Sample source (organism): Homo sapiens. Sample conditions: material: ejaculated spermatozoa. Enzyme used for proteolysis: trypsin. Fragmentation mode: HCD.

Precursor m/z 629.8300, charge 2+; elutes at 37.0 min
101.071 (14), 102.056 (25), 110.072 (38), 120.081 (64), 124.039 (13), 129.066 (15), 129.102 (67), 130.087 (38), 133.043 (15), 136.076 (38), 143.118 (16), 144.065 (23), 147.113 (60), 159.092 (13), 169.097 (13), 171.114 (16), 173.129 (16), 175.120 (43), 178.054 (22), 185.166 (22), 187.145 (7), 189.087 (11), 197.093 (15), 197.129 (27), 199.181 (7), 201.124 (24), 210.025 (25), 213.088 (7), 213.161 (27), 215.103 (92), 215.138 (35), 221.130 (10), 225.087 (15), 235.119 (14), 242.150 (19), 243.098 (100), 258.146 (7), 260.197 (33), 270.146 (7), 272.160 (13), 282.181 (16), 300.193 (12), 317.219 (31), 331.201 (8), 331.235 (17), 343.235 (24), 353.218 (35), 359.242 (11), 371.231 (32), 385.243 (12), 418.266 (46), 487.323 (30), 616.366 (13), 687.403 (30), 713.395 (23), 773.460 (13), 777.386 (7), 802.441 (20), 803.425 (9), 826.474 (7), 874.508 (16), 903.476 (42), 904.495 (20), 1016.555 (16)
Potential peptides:
1) [Acetyl]-AEITDAEGLGLK (0.99)
Modifications: acetylation on the N-terminus; Calculated monoisotopic mass: 1257.6452 Da; Bond coverage: 9 of 11; Species: Homo sapiens; Residues the ladder does not order: A1-E2, G8-L9
Labelled peaks: y1 at 147.113 | y2 at 260.197 | y3 at 317.219 | y5 at 487.323 | y6 at 616.366 | y7 at 687.403 | y8 at 802.441 | y9 at 903.476 | y10 at 1016.555 | b2 at 243.098 | y1-H2O at 129.102 | y1-NH3 at 130.087 | y3-NH3 at 300.193 | b2-H2O at 225.087 | a2 at 215.103 | immonium E at 102.056